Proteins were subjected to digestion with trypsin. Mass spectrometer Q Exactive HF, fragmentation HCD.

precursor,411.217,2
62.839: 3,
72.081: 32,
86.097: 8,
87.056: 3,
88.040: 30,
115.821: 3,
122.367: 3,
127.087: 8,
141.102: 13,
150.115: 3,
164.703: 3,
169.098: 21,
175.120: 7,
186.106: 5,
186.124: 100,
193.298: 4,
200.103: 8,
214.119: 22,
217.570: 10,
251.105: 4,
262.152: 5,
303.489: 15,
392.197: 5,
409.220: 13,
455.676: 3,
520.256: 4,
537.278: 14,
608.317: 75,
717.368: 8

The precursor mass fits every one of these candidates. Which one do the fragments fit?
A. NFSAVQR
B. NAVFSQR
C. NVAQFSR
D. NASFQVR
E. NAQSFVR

C fits best. Match counts for b and y ions: 1 for A, 2 for B, 6 for C, 1 for D and 1 for E.

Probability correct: 0.99
Peaks accounted for: 175.12 -> y1; 262.15 -> y2; 409.22 -> y3; 537.28 -> y4; 608.32 -> y5; 214.12 -> b2; 392.20 -> y3-NH3; 520.26 -> y4-NH3; 87.06 -> a1; 186.12 -> a2; 200.10 -> int. AQ; 72.08 -> immonium V